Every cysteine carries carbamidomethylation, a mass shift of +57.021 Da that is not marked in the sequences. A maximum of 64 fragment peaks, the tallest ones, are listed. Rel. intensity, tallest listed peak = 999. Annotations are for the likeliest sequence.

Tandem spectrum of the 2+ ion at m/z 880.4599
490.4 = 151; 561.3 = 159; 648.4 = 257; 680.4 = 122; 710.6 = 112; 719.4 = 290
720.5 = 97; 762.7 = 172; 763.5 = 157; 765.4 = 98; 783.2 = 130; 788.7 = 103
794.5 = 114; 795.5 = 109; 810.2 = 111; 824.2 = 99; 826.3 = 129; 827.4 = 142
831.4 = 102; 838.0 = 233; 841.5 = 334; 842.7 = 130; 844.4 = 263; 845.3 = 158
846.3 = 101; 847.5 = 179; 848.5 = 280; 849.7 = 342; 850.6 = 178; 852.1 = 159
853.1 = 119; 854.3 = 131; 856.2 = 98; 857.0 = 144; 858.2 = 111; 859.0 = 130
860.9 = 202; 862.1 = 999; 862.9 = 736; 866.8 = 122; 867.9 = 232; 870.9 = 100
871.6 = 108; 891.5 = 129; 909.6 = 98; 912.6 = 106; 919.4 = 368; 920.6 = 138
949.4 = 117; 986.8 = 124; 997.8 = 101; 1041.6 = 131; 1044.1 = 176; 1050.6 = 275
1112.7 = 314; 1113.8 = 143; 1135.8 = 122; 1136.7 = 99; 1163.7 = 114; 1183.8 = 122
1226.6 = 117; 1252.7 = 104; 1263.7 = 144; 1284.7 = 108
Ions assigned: y4 = 490.4 | y5 = 561.3 | y6 = 648.4 | b6 = 710.6 | y7 = 719.4 | y7+i = 720.5 | y8-NH3 = 831.4 | b7 = 841.5 | b7+i = 842.7 | y8 = 848.5 | precursor-H2O(2+) = 871.6 | b8 = 912.6 | y9 = 919.4 | b9 = 1041.6 | y10 = 1050.6 | b10 = 1112.7 | b10+i = 1113.8 | y11 = 1163.7 | b12-H2O = 1252.7
Proposed peptide: LLIEQLMAEASAEVSR (confidence 99%)
PTMs: none
Chemical formula: C75H130N20O26S
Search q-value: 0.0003
Taxon: Chlamydomonas reinhardtii
Measured neutral mass: 1758.905 Da

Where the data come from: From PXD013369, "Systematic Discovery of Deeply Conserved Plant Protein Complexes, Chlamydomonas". Sample organism: Chlamydomonas reinhardtii. Digestion of the proteins employed trypsin. Fragment m/z values are accurate only to about 0.5.